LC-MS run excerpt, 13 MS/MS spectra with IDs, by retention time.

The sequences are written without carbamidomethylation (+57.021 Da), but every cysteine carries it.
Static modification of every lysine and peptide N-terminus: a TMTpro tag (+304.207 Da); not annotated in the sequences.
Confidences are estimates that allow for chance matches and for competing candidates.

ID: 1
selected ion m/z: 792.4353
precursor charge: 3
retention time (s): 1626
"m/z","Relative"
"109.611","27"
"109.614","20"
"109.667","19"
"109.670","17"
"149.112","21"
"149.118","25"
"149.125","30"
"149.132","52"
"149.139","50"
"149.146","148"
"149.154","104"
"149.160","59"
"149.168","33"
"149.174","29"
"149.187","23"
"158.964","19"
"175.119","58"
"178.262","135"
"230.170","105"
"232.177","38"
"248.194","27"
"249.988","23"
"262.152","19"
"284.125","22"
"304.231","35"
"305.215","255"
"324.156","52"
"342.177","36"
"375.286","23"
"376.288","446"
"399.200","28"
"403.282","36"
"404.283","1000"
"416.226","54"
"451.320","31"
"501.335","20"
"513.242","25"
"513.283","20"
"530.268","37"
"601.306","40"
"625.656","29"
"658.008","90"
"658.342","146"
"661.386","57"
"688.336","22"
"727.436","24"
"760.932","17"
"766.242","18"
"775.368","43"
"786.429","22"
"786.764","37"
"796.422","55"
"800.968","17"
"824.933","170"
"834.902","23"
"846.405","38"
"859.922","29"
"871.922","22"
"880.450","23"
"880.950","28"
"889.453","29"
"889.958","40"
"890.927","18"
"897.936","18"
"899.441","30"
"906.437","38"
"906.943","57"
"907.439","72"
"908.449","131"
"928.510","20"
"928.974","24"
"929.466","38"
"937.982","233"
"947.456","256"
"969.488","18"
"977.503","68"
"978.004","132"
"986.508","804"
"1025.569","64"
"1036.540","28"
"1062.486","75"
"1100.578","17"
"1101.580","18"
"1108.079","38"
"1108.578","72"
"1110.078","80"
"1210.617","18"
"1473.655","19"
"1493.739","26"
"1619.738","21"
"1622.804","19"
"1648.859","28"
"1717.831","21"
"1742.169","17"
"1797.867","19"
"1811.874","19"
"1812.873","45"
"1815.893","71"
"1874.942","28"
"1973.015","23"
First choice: VPPEGPKDTASSANGPSR
Confidence in the match: 0.99
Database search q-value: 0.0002 | Source protein: BAG family molecular chaperone regulator 3 (Bag3, Q9JLV1)
Peak assignments: y1 at 175.119, y2 at 262.152, y4 at 416.226, y5 at 530.268, y6 at 601.306, y7 at 688.336, y8 at 775.368, y9 at 846.405, y10 at 947.456, y11 at 1062.486, y13^2 at 796.422, y14 at 1648.859, y14^2 at 824.933, y15^2 at 889.453, y16 at 1874.942, y16^2 at 937.982, y16^3 at 625.656, y17^2 at 986.508, y17^3 at 658.008, b1 at 404.283, b2 at 501.335, b4 at 727.436, b10^2 at 800.968, y3-NH3 at 342.177, y4-NH3 at 399.200, y5-NH3 at 513.242, y15-H2O^2 at 880.450, y16-H2O^2 at 928.974, y16-NH3^2 at 929.466, y17-H2O^2 at 977.503, a1 at 376.288, p-H2O^3 at 786.429, p-NH3^3 at 786.764, int. PEG at 284.125, int. PPE at 324.156, int. PEGPKD at 928.510, cleaved tag at 305.215, y17^3 iso1 at 658.342, y15-H2O^2 iso1 at 880.950, y15^2 iso1 at 889.958, y17-H2O^2 iso1 at 978.004

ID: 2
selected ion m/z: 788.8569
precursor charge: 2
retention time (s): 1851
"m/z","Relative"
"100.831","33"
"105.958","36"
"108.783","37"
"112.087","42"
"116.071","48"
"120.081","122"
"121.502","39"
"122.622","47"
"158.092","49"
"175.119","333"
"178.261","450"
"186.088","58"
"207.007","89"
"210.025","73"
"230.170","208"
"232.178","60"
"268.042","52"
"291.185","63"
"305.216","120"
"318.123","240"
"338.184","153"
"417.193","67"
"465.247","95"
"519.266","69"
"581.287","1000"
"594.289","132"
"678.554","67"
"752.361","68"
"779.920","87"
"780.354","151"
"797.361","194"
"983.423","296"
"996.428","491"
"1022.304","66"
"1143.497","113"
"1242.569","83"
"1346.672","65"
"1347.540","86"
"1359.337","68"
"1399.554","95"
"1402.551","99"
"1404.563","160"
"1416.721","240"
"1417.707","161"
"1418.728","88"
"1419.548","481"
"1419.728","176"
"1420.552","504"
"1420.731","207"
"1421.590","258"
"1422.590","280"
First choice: CEGETDFVCR
Confidence in the match: 0.99
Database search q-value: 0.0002 | Source protein: Plasminogen (Plg, P20918)
Peak assignments: y1 at 175.119, y4 at 581.287, y6 at 797.361, y8 at 983.423, b1 at 465.247, b2 at 594.289, b4 at 780.354, b6 at 996.428, b7 at 1143.497, b8 at 1242.569, y1-NH3 at 158.092, y2-NH3 at 318.123, y3-NH3 at 417.193, a4 at 752.361, R-NH3 immonium at 112.087, F immonium at 120.081, cleaved tag at 305.216

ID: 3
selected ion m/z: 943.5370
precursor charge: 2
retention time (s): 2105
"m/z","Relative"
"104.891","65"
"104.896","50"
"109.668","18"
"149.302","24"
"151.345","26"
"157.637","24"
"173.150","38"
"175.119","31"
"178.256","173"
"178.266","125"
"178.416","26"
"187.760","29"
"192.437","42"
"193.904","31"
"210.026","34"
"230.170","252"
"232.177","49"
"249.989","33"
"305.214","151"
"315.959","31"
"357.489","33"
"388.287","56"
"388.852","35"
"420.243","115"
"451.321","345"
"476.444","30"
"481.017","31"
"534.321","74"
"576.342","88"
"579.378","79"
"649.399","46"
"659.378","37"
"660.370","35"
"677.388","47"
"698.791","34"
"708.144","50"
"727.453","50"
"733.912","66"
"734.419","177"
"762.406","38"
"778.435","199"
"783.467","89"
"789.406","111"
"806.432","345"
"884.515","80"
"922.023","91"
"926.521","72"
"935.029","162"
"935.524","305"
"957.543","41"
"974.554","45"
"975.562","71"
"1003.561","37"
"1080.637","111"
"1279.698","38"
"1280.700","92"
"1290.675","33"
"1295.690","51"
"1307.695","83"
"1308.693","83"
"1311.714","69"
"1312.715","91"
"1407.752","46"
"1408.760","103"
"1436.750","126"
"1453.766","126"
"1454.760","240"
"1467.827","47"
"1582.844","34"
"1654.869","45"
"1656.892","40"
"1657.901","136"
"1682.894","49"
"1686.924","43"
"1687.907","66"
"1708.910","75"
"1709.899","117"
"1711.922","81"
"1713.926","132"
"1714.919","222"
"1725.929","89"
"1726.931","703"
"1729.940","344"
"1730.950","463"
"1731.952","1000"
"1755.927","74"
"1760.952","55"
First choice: DRTEPVTGFQK
Confidence in the match: 0.99
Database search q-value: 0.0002 | Source protein: Lipoamide acyltransferase component of branched-chain alpha-keto acid dehydrogenase complex, mitochondrial (Dbt, P53395)
Peak assignments: y1 at 451.321, y2 at 579.378, y4 at 783.467, y5 at 884.515, y7 at 1080.637, y10^2 at 733.912, b1 at 420.243, b2 at 576.342, b3 at 677.388, b4 at 806.432, b9 at 1307.695, b3-H2O at 659.378, b3-NH3 at 660.370, b4-NH3 at 789.406, b9-NH3 at 1290.675, a3 at 649.399, a4 at 778.435, a9 at 1279.698, p-NH3^2 at 935.029, cleaved tag at 305.214, p-NH3^2 iso1 at 935.524, b9 iso1 at 1308.693

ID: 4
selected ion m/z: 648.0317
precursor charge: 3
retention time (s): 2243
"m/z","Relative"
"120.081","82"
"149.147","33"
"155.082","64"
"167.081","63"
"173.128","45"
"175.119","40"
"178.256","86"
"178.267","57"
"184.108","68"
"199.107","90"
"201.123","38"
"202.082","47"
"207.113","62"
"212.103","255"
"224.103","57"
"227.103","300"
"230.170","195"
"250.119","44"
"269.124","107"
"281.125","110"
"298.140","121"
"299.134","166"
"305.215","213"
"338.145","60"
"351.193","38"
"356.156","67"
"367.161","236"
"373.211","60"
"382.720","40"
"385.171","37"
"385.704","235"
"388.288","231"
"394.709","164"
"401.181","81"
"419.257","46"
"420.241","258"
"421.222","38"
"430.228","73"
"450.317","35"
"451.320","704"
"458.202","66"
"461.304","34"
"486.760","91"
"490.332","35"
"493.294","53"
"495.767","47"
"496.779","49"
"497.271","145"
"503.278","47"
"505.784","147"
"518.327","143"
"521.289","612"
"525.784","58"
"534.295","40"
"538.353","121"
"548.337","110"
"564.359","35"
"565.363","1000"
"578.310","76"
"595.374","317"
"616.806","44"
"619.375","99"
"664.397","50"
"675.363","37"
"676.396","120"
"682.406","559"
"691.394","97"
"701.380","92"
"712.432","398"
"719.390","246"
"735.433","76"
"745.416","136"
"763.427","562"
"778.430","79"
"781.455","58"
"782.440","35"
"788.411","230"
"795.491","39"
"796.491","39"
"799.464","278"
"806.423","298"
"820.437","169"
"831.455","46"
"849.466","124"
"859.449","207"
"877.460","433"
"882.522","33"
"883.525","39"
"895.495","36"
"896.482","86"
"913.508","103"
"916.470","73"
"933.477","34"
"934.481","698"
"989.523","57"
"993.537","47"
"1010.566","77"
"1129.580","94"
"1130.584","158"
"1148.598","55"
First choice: GGVTGSPEASISGSK
Confidence in the match: 0.99
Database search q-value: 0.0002 | Source protein: AHNAK nucleoprotein (Ahnak, E9Q616)
Peak assignments: y1 at 451.320, y2 at 538.353, y3 at 595.374, y4 at 682.406, y5 at 795.491, y6 at 882.522, b2 at 419.257, b3 at 518.327, b4 at 619.375, b5 at 676.396, b6 at 763.427, b8 at 989.523, y4-H2O at 664.397, b6-H2O at 745.416, b10-H2O at 1129.580, a3 at 490.332, a6 at 735.433, int. PEA at 298.140, int. SPEA at 385.171, cleaved tag at 305.215, y5 iso1 at 796.491
Likely interfering peptide: DTPTSAGPNSFNK [z=3] - b2 at 521.289, y2 at 565.363, y3 at 712.432, b4 at 719.390, y4 at 799.464, b5 at 806.423, b6 at 877.460, y5 at 913.508, b7 at 934.481, y6 at 1010.566

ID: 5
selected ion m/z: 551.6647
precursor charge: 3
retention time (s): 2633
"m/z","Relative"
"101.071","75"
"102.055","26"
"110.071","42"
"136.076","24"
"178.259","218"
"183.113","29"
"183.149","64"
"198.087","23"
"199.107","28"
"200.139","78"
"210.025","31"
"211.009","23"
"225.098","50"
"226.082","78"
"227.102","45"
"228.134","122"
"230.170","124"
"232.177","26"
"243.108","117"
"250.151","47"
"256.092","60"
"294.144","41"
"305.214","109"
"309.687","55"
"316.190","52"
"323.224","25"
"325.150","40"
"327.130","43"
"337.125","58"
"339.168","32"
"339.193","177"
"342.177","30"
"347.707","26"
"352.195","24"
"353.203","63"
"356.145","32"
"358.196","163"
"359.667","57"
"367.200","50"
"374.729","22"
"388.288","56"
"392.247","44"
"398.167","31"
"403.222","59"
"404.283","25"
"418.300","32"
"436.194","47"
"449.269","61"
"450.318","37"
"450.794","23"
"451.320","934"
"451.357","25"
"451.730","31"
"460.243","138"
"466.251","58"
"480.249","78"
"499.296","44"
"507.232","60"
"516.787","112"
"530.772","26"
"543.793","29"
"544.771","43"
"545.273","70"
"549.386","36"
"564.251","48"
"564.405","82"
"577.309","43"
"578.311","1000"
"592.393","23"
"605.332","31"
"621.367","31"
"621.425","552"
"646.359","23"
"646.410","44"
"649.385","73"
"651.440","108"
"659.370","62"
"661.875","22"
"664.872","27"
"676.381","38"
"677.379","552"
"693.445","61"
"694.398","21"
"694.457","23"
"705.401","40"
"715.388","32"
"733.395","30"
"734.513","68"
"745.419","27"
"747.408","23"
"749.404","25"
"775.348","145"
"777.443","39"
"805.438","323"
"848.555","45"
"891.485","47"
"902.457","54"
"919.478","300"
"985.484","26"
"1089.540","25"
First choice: SGEVQNLAVK
Confidence in the match: 0.99
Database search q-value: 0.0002 | Source protein: Cullin-associated NEDD8-dissociated protein 2 (Cand2, Q6ZQ73)
Peak assignments: y1 at 451.320, y3 at 621.425, y4 at 734.513, y5 at 848.555, b1 at 392.247, b2 at 449.269, b3 at 578.311, b4 at 677.379, b5 at 805.438, b6 at 919.478, b4-H2O at 659.370, b6-NH3 at 902.457, a4 at 649.385, a5 at 777.443, a6 at 891.485, int. VQ-CO at 200.139, int. VQ at 228.134, int. QN at 243.108, int. VQN at 342.177, Q immonium at 101.071, E immonium at 102.055, cleaved tag at 305.214

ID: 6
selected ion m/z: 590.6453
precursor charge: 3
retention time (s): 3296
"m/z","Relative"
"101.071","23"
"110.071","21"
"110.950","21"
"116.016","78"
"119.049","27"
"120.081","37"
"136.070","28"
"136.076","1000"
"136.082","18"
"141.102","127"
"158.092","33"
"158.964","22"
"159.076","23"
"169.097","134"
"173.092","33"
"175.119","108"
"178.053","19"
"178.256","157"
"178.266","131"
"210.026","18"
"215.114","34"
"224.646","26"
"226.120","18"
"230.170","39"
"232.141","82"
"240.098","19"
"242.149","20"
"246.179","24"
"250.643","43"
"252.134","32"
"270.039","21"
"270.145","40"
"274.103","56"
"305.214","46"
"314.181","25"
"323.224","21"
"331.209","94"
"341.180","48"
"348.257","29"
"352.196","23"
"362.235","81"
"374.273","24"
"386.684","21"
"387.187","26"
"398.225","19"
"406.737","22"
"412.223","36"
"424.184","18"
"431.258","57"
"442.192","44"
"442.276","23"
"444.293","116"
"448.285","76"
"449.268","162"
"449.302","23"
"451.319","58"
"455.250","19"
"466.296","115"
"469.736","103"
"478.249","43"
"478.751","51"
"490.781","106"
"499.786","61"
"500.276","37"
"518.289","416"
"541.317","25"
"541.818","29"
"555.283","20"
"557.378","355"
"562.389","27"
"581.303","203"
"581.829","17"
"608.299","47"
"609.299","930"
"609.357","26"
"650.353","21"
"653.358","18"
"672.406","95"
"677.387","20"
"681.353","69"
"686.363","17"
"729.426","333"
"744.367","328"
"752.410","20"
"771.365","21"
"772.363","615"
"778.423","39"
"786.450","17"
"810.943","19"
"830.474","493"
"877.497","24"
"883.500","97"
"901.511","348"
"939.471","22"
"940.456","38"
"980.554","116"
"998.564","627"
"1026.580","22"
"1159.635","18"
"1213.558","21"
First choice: GSCYPATGDLLVGR
Confidence in the match: 0.99
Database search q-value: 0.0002 | Source protein: Laminin subunit beta-2 (Lamb2, Q61292)
Peak assignments: y1 at 175.119, y2 at 232.141, y3 at 331.209, y4 at 444.293, y5 at 557.378, y6 at 672.406, y7 at 729.426, y8 at 830.474, y9 at 901.511, y10 at 998.564, y10^2 at 499.786, b1 at 362.235, b2 at 449.268, b3 at 609.299, b4 at 772.363, b6 at 940.456, b9 at 1213.558, y1-NH3 at 158.092, y2-NH3 at 215.114, y3-NH3 at 314.181, y8-H2O^2 at 406.737, y9-H2O at 883.500, y10-H2O at 980.554, y10-H2O^2 at 490.781, b2-H2O at 431.258, a3 at 581.303, a4 at 744.367, int. PA-CO at 141.102, int. TG at 159.076, int. PA at 169.097, int. AT at 173.092, int. PAT-H2O at 252.134, int. PAT at 270.145, int. TGD at 274.103, int. TGDL at 387.187, int. PATGD at 442.192, Y immonium at 136.076, cleaved tag at 305.214

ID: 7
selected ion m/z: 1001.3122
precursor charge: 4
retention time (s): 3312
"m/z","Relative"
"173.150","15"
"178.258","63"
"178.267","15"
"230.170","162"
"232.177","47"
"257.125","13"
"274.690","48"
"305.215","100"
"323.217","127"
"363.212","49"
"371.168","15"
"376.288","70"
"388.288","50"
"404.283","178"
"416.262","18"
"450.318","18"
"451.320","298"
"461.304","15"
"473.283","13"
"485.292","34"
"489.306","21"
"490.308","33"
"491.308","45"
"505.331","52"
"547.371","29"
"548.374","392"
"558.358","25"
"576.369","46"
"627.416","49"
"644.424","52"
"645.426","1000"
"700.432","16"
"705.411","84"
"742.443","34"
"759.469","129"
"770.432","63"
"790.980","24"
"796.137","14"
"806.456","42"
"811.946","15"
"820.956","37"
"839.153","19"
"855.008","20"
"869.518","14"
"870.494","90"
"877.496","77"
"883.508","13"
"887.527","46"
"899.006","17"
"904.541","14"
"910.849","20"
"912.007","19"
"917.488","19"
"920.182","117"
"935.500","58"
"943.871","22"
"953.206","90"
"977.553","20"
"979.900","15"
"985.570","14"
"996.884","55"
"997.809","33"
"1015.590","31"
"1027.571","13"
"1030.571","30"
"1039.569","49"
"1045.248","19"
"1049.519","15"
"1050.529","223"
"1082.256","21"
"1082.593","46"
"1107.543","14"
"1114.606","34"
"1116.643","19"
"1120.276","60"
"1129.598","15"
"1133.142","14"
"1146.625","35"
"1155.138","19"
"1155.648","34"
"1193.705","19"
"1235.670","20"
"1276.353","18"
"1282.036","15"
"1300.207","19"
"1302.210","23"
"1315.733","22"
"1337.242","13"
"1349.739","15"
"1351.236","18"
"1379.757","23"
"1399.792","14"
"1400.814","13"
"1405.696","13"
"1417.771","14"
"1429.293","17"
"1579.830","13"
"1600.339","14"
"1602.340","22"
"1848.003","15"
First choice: VTAETENGKTVTIKEDQVMQQNPPK
Confidence in the match: 0.99
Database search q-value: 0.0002 | Source protein: Myosin-6 (Myh6, Q02566)
Peak assignments: y1 at 451.320, y2 at 548.374, y2^2 at 274.690, y3 at 645.426, y3^2 at 323.217, y4 at 759.469, y5 at 887.527, y6 at 1015.590, y7 at 1146.625, b1 at 404.283, b2 at 505.331, b3 at 576.369, b4 at 705.411, b5 at 806.456, b6 at 935.500, y3-H2O at 627.416, y4-NH3 at 742.443, y5-NH3 at 870.494, y7-NH3 at 1129.598, b3-H2O at 558.358, b6-H2O at 917.488, b10-NH3^2 at 811.946, b12-NH3^2 at 912.007, a1 at 376.288, int. QQ at 257.125, int. QQN at 371.168, cleaved tag at 305.215

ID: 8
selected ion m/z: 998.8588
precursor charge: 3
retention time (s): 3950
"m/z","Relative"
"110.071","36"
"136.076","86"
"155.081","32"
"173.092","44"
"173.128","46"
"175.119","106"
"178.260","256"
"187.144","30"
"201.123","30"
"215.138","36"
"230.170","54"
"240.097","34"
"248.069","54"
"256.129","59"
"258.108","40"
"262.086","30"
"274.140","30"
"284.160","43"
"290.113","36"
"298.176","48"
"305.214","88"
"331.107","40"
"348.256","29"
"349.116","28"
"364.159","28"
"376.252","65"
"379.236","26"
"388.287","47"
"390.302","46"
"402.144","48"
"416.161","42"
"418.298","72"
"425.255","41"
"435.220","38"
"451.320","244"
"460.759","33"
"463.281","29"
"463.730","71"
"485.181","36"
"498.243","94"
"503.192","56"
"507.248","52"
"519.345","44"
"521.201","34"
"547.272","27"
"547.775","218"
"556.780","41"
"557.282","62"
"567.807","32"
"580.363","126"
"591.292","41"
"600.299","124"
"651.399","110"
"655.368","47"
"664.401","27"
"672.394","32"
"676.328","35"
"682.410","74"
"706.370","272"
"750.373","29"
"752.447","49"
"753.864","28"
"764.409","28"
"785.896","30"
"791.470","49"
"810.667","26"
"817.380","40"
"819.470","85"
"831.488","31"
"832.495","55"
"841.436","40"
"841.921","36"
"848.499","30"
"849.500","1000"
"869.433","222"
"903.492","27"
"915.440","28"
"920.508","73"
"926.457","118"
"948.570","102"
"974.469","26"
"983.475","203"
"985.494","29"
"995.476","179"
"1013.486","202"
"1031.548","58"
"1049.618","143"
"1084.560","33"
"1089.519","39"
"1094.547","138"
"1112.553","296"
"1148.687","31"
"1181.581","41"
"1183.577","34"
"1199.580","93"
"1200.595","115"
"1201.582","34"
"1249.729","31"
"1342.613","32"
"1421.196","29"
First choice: ASNEYGSVSCTATLTVTVPTAEK
Confidence in the match: 0.99
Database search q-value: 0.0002 | Source protein: Isoform 2 of Titin (Ttn, A2ASS6-2)
Peak assignments: y1 at 451.320, y2 at 580.363, y3 at 651.399, y4 at 752.447, y5 at 849.500, y5^2 at 425.255, y6 at 948.570, y7 at 1049.618, y8 at 1148.687, y9 at 1249.729, b1 at 376.252, b2 at 463.281, b4 at 706.370, b5 at 869.433, b6 at 926.457, b7 at 1013.486, b8 at 1112.553, b9 at 1199.580, y5-H2O at 831.488, b7-H2O at 995.476, b8-H2O at 1094.547, b9-H2O at 1181.581, a1 at 348.256, a5 at 841.436, a7 at 985.494, a8 at 1084.560, int. TA-H2O at 155.081, int. TA at 173.092, int. TV-CO at 173.128, int. TL-CO at 187.144, int. TV at 201.123, int. TL at 215.138, int. SC at 248.069, int. SVS-H2O at 256.129, int. CT at 262.086, int. SVS at 274.140, int. TVP at 298.176, int. SCT-H2O at 331.107, int. SCT at 349.116, Y immonium at 136.076, cleaved tag at 305.214

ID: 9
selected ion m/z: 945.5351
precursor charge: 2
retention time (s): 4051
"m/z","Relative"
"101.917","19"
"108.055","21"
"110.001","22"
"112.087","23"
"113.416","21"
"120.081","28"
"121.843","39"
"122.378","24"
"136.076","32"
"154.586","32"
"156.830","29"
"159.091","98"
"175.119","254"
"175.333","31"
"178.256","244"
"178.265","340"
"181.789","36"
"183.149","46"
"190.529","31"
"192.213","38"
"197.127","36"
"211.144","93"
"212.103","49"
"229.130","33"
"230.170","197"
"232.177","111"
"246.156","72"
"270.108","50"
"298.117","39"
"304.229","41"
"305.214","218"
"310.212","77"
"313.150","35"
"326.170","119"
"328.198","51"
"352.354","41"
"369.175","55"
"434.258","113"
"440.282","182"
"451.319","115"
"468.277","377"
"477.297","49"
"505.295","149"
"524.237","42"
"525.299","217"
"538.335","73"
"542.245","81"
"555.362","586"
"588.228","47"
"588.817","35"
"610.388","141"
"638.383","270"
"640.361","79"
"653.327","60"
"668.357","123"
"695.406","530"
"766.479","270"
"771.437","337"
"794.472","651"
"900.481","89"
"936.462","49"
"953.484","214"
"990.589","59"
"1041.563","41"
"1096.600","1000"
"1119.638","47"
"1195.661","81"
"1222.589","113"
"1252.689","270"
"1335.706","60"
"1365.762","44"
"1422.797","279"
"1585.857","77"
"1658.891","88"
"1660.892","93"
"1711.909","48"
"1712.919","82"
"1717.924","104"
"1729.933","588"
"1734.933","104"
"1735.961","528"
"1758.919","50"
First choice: YGLGVPVESEPIVAR
Confidence in the match: 0.99
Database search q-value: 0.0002 | Source protein: Titin (Ttn, A2ASS6)
Peak assignments: y1 at 175.119, y2 at 246.156, y5 at 555.362, y7 at 771.437, y8 at 900.481, y10 at 1096.600, y11 at 1195.661, y12 at 1252.689, y13 at 1365.762, y14 at 1422.797, b1 at 468.277, b2 at 525.299, b3 at 638.383, b4 at 695.406, b5 at 794.472, b7 at 990.589, b8 at 1119.638, b10 at 1335.706, y2-NH3 at 229.130, y3-NH3 at 328.198, y5-NH3 at 538.335, a1 at 440.282, a3 at 610.388, a5 at 766.479, int. PI-CO at 183.149, int. VP at 197.127, int. PI at 211.144, int. PIV at 310.212, int. PVE at 326.170, int. PVESE at 542.245, R-NH3 immonium at 112.087, Y immonium at 136.076, cleaved tag at 305.214

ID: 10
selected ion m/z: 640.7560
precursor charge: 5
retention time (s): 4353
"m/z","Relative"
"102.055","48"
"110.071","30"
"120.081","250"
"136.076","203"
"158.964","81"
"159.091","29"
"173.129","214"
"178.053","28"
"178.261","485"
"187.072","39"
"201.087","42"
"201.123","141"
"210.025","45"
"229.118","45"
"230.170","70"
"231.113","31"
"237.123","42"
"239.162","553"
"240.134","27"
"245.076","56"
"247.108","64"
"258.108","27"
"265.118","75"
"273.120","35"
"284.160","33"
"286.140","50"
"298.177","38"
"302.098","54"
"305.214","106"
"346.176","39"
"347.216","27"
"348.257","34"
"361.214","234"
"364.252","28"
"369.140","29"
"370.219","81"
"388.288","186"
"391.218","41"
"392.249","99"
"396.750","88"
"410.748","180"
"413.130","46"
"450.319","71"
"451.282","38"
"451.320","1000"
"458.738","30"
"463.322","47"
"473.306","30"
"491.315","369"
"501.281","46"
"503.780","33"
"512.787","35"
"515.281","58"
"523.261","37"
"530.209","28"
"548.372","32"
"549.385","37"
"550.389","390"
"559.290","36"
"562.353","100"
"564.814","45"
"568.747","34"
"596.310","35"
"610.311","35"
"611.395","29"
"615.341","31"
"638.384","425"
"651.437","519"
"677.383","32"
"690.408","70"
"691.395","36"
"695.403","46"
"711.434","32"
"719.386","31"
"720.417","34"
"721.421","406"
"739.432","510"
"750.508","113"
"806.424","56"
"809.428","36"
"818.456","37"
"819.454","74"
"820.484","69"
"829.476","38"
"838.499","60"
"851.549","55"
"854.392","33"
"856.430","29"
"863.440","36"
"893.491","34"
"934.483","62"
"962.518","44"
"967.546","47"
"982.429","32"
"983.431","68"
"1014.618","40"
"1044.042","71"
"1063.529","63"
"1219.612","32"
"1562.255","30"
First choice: SVFTVEGAEKEDEGVYTVTVK
Confidence in the match: 0.99
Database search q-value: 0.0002 | Source protein: Myosin-binding protein C, cardiac-type (Mybpc3, O70468)
Peak assignments: y1 at 451.320, y2 at 550.389, y3 at 651.437, y4 at 750.508, y5 at 851.549, y6 at 1014.618, b1 at 392.249, b2 at 491.315, b3 at 638.384, b4 at 739.432, b5 at 838.499, b6 at 967.546, b11^2 at 893.491, b14^2 at 1044.042, b2-H2O at 473.306, b4-H2O at 721.421, b5-H2O at 820.484, a1 at 364.252, a2 at 463.322, a4 at 711.434, int. TV-CO at 173.129, int. EG at 187.072, int. AE at 201.087, int. TV at 201.123, int. VE at 229.118, int. YT-CO at 237.123, int. ED at 245.076, int. YT-H2O at 247.108, int. EGA at 258.108, int. YT at 265.118, int. VEG at 286.140, int. DEG at 302.098, int. EK at 562.353, int. KED at 677.383, int. GAEK at 690.408, int. EKE at 691.395, int. EKED at 806.424, E immonium at 102.055, F immonium at 120.081, Y immonium at 136.076, cleaved tag at 305.214

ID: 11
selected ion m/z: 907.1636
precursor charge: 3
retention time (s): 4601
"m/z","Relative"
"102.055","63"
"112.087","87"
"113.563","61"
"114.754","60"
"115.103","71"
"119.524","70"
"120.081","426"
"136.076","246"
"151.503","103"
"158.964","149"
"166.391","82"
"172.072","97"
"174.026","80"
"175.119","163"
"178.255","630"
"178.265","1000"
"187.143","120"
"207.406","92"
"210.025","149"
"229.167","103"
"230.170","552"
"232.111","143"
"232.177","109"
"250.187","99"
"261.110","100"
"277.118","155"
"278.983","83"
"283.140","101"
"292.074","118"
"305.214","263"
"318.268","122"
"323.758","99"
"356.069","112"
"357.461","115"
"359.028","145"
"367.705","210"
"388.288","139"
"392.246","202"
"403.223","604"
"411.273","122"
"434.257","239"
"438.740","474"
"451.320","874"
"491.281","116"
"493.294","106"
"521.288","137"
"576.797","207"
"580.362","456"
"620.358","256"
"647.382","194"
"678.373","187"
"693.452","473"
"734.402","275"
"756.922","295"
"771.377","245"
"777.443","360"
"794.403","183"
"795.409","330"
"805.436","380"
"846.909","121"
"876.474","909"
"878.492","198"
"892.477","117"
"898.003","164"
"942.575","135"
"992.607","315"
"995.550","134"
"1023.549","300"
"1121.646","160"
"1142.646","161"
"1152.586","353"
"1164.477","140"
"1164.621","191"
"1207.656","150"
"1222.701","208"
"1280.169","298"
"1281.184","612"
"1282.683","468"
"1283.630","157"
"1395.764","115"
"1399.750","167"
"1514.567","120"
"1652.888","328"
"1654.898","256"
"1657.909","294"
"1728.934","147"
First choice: STQGVTLTDLQEAEKTFSR
Confidence in the match: 0.99
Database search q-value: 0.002 | Source protein: Protein phosphatase 1 regulatory subunit 12B (Ppp1r12b, Q8BG95)
Peak assignments: y1 at 175.119, y5 at 942.575, y7 at 1142.646, y9 at 1399.750, y10^2 at 756.922, y18^2 at 1164.621, b1 at 392.246, b2 at 493.294, b4 at 678.373, b5 at 777.443, b6 at 878.492, b9 at 1207.656, y11-H2O^2 at 805.436, E immonium at 102.055, R-NH3 immonium at 112.087, F immonium at 120.081, cleaved tag at 305.214

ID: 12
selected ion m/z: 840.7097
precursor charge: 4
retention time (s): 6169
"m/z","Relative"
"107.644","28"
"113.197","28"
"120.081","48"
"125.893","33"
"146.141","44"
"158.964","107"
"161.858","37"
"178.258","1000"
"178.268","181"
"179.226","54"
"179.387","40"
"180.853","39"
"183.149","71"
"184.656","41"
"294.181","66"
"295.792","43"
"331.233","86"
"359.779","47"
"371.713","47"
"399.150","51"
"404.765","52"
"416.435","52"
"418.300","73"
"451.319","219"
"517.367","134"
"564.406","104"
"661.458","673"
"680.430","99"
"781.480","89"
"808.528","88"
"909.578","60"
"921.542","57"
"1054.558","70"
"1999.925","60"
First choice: IVYTSADGTEINEVEVDPITTFPLK
Confidence in the match: 0.90
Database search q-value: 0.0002 | Source protein: Collagen alpha-1(XIV) chain (Col14a1, Q80X19)
Peak assignments: y1 at 451.319, y2 at 564.406, y3 at 661.458, y3^2 at 331.233, y4 at 808.528, y4^2 at 404.765, y5 at 909.578, b1 at 418.300, b2 at 517.367, b3 at 680.430, b4 at 781.480, b6-H2O at 921.542, F immonium at 120.081

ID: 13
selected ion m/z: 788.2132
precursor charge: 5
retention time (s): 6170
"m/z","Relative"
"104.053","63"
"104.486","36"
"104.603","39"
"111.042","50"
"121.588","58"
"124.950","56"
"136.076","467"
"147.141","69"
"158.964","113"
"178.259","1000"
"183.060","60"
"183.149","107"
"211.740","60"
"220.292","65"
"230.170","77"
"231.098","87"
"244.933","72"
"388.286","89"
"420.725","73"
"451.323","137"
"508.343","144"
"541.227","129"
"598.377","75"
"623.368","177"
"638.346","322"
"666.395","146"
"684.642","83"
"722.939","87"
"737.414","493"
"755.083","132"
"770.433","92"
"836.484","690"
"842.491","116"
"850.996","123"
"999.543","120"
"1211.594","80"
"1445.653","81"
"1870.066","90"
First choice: GFEVVYMTEPIDEYCVQQLKEFDGK
Confidence in the match: 0.90
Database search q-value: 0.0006 | Source protein: Heat shock protein HSP 90-beta (Hsp90ab1, P11499)
Peak assignments: y1 at 451.323, y2 at 508.343, y3 at 623.368, y4 at 770.433, y6^2 at 666.395, y7^2 at 722.939, y9^2 at 850.996, b3 at 638.346, b4 at 737.414, b5 at 836.484, b6 at 999.543, y9-NH3^2 at 842.491, int. TE at 231.098, M immonium at 104.053, Y immonium at 136.076

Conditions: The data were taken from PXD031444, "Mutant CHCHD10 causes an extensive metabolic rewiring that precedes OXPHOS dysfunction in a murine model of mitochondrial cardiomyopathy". The sample derives from Mus musculus. The peptides come from proteins digested with trypsin. Fragmentation was carried out by HCD, with Orbitrap Fusion Lumos as the instrument.